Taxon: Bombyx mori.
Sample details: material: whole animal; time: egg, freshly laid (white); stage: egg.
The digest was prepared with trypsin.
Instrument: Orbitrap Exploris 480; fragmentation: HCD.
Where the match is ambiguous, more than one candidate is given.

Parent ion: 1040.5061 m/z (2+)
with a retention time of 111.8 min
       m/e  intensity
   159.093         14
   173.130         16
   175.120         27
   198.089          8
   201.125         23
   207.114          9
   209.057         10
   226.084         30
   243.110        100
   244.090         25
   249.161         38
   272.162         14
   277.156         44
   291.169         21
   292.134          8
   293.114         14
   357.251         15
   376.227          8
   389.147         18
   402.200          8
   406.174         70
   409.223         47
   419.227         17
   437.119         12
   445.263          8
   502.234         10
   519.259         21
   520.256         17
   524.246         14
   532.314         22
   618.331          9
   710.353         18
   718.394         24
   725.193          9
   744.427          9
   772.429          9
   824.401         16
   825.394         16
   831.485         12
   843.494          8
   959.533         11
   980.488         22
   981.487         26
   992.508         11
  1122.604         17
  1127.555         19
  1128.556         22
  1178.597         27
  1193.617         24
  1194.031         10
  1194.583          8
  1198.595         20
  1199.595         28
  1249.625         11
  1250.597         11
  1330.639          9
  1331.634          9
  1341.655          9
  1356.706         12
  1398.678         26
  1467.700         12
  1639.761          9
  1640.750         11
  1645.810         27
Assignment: LYEYLGYWYTE(+57.02)ANPLK - less likely, 25%
Observed mass: 2078.998 Da
Peaks accounted for: 159.09 [imm. W] | 249.16 [a2] | 277.16 [b2] | 357.25 [y3] | 992.51 [y8] | 1178.60 [y9] | 1341.66 [y10] | 1398.68 [y11]